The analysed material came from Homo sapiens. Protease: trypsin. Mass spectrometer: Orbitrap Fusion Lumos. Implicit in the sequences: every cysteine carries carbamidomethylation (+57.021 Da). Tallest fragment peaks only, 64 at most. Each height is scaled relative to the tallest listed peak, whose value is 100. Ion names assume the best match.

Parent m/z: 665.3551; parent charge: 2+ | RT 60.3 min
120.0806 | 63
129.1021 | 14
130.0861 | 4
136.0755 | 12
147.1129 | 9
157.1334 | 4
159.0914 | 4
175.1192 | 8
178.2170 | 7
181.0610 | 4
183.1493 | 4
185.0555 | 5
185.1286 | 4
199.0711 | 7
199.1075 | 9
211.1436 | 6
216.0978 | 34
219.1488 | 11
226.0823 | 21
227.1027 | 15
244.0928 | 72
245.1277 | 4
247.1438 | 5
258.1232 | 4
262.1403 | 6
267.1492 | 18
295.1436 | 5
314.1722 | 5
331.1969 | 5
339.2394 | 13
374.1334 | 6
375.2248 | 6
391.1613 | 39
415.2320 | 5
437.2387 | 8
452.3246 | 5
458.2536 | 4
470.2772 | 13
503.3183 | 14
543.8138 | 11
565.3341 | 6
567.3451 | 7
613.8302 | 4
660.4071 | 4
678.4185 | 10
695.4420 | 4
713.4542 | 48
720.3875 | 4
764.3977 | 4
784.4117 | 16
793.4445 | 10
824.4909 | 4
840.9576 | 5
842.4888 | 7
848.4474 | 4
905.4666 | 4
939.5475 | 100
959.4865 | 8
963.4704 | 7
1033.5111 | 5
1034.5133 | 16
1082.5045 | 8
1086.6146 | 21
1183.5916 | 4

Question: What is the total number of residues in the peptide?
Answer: It contains 11 residues.

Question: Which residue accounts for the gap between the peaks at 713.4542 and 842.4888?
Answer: Measured gap 129.0346 versus residue mass 129.0426: a match to glutamate (E).

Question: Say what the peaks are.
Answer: {"y1 +K": 147.1129, "y2 +D": 262.1403, "y3 +L": 375.2248, "y4 +K": 503.3183, "y6 +PI": 713.4542, "y7 +E": 842.4888, "y8 +P": 939.5475, "y8++": 470.2772, "y9 +F": 1086.6146, "y9++": 543.8138, "b2 +NE": 244.0928, "b3 +F": 391.1613, "b10": 1183.5916, "y1-H2O": 129.1021, "y1-NH3": 130.0861, "y6-H2O": 695.4420, "y7-H2O": 824.4909, "b2-H2O": 226.0823, "b3-NH3": 374.1334, "a2": 216.0978, "PI-CO internal": 183.1493, "PE-CO internal": 199.1075, "PI internal": 211.1436, "PE internal": 227.1027, "FP internal": 245.1277, "PIK internal": 339.2394, "PEPI internal": 437.2387, "PIKL internal": 452.3246, "PEPIK internal": 565.3341, "PEPIKL internal": 678.4185, "imm F": 120.0806}

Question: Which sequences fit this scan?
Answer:
1. NEFPEPIKLDK | 0.99

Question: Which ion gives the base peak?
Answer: For m/z 939.5475, the assignment is y8: the last 8 residues (PEPIKLDK), charge 1+.

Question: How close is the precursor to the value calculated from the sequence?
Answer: Calculated m/z: 665.3561; error: -1.5 ppm.

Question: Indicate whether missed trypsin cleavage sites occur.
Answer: Number missed: 1, directly after K8.